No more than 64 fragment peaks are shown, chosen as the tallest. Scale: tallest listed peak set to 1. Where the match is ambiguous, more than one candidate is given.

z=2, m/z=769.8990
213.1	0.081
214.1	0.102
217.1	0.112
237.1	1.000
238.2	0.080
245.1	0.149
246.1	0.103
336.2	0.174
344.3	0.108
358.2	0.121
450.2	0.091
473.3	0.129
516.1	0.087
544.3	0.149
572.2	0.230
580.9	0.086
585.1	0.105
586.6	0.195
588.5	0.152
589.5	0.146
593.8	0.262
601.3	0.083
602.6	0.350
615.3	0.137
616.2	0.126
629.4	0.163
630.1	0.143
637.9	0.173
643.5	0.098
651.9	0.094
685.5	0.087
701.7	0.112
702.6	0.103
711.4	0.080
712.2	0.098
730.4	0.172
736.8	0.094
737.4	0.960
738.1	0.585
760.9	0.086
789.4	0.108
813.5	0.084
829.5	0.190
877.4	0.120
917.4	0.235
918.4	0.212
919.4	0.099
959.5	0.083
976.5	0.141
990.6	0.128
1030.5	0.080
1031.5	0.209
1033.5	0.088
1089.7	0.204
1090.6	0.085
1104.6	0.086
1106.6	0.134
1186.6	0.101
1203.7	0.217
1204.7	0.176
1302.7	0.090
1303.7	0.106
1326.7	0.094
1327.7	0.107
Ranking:
#1 VPFLDKEFLNVAM(ox), probability 50%
#2 VPFLDKEFINVAM(ox), probability 50%
Measured neutral mass: 1537.783 Da
Fragment annotation for the first candidate: 237.1 [y2], 336.2 [y3], 344.3 [b3], 450.2 [y4], 544.3 [a5], 572.2 [b5], 602.6 [b10++], 711.4 [y12-H2O++], 760.9 [parent-H2O++], 829.5 [b7], 959.5 [b8-NH3], 976.5 [b8], 1089.7 [b9], 1090.6 [b9 iso1], 1186.6 [b10-NH3], 1203.7 [b10], 1204.7 [b10 iso1], 1302.7 [b11]

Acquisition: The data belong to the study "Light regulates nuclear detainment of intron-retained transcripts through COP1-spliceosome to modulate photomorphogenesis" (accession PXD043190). Sample: Arabidopsis thaliana. Immunoprecipitation of tagged DCS proteins, on-bead Lys-C/trypsin digestion, StageTip cleanup; Easy-nLC 1200 with a 35 cm C18 column, 75 min gradient; Orbitrap Eclipse DDA with HCD fragmentation and ion-trap MS2. Cleavage enzyme: trypsin. Peptide fragmentation: HCD. The fragment scans are low resolution (about ±0.5 m/z).